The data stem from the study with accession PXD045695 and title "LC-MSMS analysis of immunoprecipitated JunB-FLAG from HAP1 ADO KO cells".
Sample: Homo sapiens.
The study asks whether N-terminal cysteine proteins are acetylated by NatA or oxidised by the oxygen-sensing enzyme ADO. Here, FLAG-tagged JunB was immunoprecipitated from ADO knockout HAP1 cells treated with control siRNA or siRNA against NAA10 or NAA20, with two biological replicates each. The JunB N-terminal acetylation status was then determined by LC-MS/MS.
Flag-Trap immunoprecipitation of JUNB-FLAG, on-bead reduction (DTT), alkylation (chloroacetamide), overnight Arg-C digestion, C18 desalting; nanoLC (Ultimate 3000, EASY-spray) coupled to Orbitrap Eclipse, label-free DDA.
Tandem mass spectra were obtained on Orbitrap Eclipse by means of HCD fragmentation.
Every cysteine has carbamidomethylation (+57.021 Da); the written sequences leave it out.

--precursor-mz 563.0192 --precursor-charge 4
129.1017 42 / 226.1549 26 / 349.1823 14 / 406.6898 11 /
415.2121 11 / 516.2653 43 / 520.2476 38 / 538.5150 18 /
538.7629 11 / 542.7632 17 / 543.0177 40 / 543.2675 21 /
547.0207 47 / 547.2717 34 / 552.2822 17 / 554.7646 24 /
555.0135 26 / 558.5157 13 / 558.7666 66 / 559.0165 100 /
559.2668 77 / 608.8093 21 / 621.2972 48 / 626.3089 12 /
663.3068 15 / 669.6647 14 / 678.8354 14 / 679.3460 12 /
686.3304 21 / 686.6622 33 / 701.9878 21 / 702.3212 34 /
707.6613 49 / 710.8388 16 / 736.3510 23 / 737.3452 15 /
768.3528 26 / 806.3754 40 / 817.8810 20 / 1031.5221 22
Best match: KDENKVDGM[Oxidation]NAPKGQTGNSSR, 0.99
Modified residues: oxidation on M9
Elemental formula: C88H149N31O36S
Calculated mass: 2248.0502 Da
Neutral mass: 2248.048 Da
Residues the ladder does not order: D2-E3, N4-K5, G8-M9, N10-A11, P12-K13, G14-Q15, G17-N18, S20-R21
Identified fragments:
226.1549,int(PK)
349.1823,y3
406.6898,b7-NH3²⁺
415.2121,b7²⁺
516.2653,y10²⁺
520.2476,y5
543.2675,y11-NH3²⁺
547.0207,prec-CH4SO⁴⁺
547.2717,prec-CH4SO⁴⁺ isotope
558.5157,prec-H2O⁴⁺
558.7666,prec-NH3⁴⁺
559.0165,prec-NH3⁴⁺ isotope
559.2668,prec-NH3⁴⁺ 2nd isotope
608.8093,y12²⁺
621.2972,y6
626.3089,y18³⁺
663.3068,b19³⁺
678.8354,y14-CH4SO²⁺
702.3212,y14-NH3²⁺
707.6613,y20³⁺
710.8388,y14²⁺
736.3510,y15-CH4SO²⁺
768.3528,y15²⁺
806.3754,y8
817.8810,y16²⁺
1031.5221,y10